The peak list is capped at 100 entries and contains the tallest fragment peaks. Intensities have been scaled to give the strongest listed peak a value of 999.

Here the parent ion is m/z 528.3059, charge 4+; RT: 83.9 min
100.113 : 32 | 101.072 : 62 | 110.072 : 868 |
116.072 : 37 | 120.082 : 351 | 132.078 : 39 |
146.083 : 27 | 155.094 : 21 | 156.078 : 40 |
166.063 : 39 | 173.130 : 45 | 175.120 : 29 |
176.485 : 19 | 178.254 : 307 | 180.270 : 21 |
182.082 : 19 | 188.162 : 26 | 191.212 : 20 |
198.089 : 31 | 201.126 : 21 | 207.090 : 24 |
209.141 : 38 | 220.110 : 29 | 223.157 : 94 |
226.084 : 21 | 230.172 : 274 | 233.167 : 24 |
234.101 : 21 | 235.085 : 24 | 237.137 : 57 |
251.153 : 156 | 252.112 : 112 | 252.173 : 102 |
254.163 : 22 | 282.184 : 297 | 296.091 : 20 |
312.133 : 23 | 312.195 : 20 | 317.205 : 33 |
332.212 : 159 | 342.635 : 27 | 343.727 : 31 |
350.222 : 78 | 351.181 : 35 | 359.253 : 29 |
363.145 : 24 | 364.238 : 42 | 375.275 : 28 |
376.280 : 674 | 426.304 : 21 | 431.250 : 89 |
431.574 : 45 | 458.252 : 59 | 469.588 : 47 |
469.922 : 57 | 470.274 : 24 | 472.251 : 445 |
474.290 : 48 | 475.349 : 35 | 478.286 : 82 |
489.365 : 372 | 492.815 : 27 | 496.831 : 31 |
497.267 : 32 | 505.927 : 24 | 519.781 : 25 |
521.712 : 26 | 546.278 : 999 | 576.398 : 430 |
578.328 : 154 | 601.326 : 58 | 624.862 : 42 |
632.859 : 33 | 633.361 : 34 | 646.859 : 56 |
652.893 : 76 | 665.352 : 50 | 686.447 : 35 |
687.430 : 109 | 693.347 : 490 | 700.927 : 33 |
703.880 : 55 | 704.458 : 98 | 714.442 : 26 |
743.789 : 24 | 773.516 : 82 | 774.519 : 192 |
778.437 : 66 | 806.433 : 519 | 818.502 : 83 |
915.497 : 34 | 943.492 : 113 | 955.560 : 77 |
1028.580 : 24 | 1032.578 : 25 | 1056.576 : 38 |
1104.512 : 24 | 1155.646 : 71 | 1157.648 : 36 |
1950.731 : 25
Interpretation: [TMT6plex]-SNDFLHLVHNQSLK[TMT6plex] (prob. 99%)
Chemical formula: C89[13C]8H154N24[15N]2O26 | Monoisotopic mass: 2109.1737 Da | Mass error: +9.9 ppm | Bond coverage: 13 of 13 | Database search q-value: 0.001 | Protein: ABC transporter related (Dhaf_4261, B8FUJ6) | Residues: 3-16 | Taxon: Desulfitobacterium hafniense
Peak annotations: y1 = 376.280, y2 = 489.365, y3 = 576.398, y4 = 704.458, y5 = 818.502, y6 = 955.560, y6++ = 478.286, y9++ = 652.893, b1 = 317.205, b2 = 431.250, b3 = 546.278, b4 = 693.347, b5 = 806.433, b6 = 943.492, b6++ = 472.251, b7 = 1056.576, b8 = 1155.646, b8++ = 578.328, b9++ = 646.859, b9+++ = 431.574, b10++ = 703.880, b10+++ = 469.588, y1-NH3 = 359.253, y4-H2O = 686.447, y4-NH3 = 687.430, y4-H2O++ = 343.727, y10-NH3++ = 700.927, a4 = 665.352, a5 = 778.437, a6 = 915.497, a7 = 1028.580, int SL-CO = 173.130, int SL = 201.126, int VH-CO = 209.141, int LH-CO = 223.157, int VH = 237.137, int LH = 251.153, int HN = 252.112, int HLV = 350.222, int VHN = 351.181, int LHL = 364.238, imm. Q = 101.072, imm. H = 110.072, imm. F = 120.082, intact tag = 230.172, b10+++ isotope = 469.922

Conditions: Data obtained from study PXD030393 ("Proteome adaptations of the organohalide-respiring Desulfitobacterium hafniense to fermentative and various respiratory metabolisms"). Organism: Desulfitobacterium hafniense DCB-2. Conditions of this sample: strain: DCB-2; material: cells; extract: OFF-Gel peptide fraction; fraction: 10. The proteins were cleaved with trypsin. Run on Orbitrap Fusion Lumos, fragmented with HCD.